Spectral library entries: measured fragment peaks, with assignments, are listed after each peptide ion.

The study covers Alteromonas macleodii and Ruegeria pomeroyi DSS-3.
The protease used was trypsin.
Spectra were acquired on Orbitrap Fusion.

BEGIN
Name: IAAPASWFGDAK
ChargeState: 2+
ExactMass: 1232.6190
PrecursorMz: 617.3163
* 185.128 | 100 <b2>
* 157.133 | 46 <a2>
* 978.466 | 45 <y9>
* 810.377 | 43 <y7>
* 212.103 | 36
* 218.150 | 36 <y2>
* 760.419 | 29
* 881.414 | 29 <y8>
* 489.737 | 29 <y9^2>
* 169.097 | 27 <int. AP>
* 891.460 | 27
* 537.266 | 25 <y5>
* 229.118 | 25
* 230.113 | 22
* 821.450 | 19
* 201.123 | 17 <y2-NH3>
* 390.197 | 15 <y4>
* 723.344 | 15 <y6>
* 674.387 | 14
* 256.165 | 13 <b3>
* 1049.503 | 13 <y10>
* 256.129 | 12 <int. PAS>
* 175.119 | 12
* 1120.549 | 12 <y11>
* 342.203 | 11
* 300.156 | 10
* 689.382 | 10
* 703.373 | 10
* 1004.538 | 10
* 474.268 | 10
* 318.111 | 9
* 761.300 | 9
* 289.187 | 9
* 761.447 | 9
* 343.198 | 9
* 447.259 | 9
* 159.076 | 9
* 1075.581 | 8
* 573.334 | 8
* 1005.556 | 8
* 675.381 | 8
* 560.345 | 8
* 274.119 | 8 <int. SW>
* 272.163 | 7
* 315.203 | 7
* 314.174 | 7
* 201.087 | 7
* 789.449 | 7
* 240.134 | 6 <int. AAP>
* 167.081 | 6
* 215.139 | 6
* 360.224 | 6
* 183.113 | 6
* 480.733 | 6 <y9-H2O^2>
* 325.187 | 6
* 226.118 | 6
* 893.489 | 6
* 159.091 | 6 <W immonium>
* 1187.577 | 5
* 332.127 | 5
* 519.254 | 5 <y5-H2O>
* 442.207 | 5 <int. PASW>
* 403.237 | 5
* 960.473 | 5
END
Assignment confidence: very high